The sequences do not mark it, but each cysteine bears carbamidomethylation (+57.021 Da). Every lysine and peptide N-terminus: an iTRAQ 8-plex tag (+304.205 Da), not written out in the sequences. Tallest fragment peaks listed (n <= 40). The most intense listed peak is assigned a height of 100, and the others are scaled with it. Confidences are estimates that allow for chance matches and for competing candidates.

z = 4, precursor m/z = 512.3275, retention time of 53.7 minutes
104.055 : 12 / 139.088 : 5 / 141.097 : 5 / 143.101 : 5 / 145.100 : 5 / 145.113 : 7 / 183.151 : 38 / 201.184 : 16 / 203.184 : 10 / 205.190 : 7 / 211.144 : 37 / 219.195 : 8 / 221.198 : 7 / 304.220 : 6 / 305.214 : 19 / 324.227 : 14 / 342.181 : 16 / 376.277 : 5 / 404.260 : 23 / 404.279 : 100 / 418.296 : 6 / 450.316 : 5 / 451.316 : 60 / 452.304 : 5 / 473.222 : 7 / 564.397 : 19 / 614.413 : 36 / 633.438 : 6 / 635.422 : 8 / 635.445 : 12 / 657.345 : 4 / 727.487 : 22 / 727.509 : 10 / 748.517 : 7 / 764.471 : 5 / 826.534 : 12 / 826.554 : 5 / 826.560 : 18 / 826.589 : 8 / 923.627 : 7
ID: VPIIVPIMMLAIK
Assignment confidence: 99%
Modifications: only the fixed ones
Theoretical neutral mass: 2045.2970 Da
Precursor error: -7.9 ppm
Explained intensity: 63%
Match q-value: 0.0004
Observed mass: 2045.281 Da
Stretches of unproven order: P2-I3, I7-M9
Fragment matches: {"104.06": "imm M", "211.14": "internal-PI", "305.21": "whole tag", "324.23": "internal-PII", "342.18": "internal-PIM", "404.28": "b1", "451.32": "y1", "473.22": "internal-PIMM", "564.40": "y2", "614.41": "b3", "635.45": "y3", "657.35": "internal-PIMMLA", "727.51": "b4", "748.52": "y4", "826.56": "b5", "923.63": "b6"}

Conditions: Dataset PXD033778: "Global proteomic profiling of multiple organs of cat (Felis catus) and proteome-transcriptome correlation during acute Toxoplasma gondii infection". Origin (species): Felis catus. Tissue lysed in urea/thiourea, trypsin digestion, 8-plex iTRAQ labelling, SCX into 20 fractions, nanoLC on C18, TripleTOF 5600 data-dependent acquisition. Sample details: time: 7 days post-infection. Digestion: trypsin. The measurements were made on TripleTOF 5600.